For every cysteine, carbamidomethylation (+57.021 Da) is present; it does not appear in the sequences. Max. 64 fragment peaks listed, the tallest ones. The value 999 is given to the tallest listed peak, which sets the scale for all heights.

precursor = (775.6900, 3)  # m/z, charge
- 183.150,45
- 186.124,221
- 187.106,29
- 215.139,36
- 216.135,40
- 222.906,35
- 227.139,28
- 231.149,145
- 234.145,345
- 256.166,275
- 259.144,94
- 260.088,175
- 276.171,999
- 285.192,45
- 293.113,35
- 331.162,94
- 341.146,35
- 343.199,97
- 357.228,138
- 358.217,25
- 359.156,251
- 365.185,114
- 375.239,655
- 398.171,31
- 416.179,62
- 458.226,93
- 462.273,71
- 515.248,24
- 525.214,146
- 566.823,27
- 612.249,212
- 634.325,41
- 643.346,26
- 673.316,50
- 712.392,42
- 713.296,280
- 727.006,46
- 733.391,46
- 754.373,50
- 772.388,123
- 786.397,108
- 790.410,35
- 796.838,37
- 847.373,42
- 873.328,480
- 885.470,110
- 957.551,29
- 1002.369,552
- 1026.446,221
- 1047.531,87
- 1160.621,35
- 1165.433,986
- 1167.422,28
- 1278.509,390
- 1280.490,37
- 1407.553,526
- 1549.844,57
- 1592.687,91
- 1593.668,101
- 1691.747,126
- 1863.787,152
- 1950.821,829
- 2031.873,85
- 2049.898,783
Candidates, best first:
#1 FKVSGDVGKEIYECTSCMSK (99%)
Chemical formula: C98H157N25O34S3
Calculated mass: 2324.0487 Da
Precursor error: -0.2 ppm
Explained intensity: 82%
Bonds covered: 16 of 19
From protein: Uncharacterized protein (NVIE_003240, A0A060HGQ1)
Neutral mass: 2324.048 Da
Stretches of unproven order: F1-K2, G5-D6, S19-K20
Assigned peaks:
mz,ion
186.12,internal GK
187.11,internal VS
216.14,y(2)-H2O
234.15,y(2)
259.14,b(2)-NH3
260.09,internal SGD
276.17,b(2)
285.19,internal VGK
293.11,internal YE
357.23,b(3)-H2O
358.22,b(3)-NH3
359.16,internal VSGD
365.19,y(3)
375.24,b(3)
462.27,b(4)
525.21,y(4)
612.25,y(5)
634.33,b(6)
713.30,y(6)
733.39,b(7)
772.39,b(8)-H2O
790.41,b(8)
796.84,y(13)²⁺
873.33,y(7)
1002.37,y(8)
1160.62,b(11)
1165.43,y(9)
1278.51,y(10)
1407.55,y(11)
1592.69,y(13)
1691.75,y(14)
1863.79,y(16)
1950.82,y(17)
2031.87,y(18)-H2O
2049.90,y(18)

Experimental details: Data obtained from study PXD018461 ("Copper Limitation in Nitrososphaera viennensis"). This sample is of Nitrososphaera viennensis EN76 origin. Conditions of this sample: strain: EN76; material: cells; treatment: copper limitation (TETA chelator); time: 13 days; extract: TRIzol protein extract. The protease used was trypsin. Tandem mass spectra were obtained on Q Exactive Plus. Fragments with a clear isotope pattern were recalculated as singly charged ions.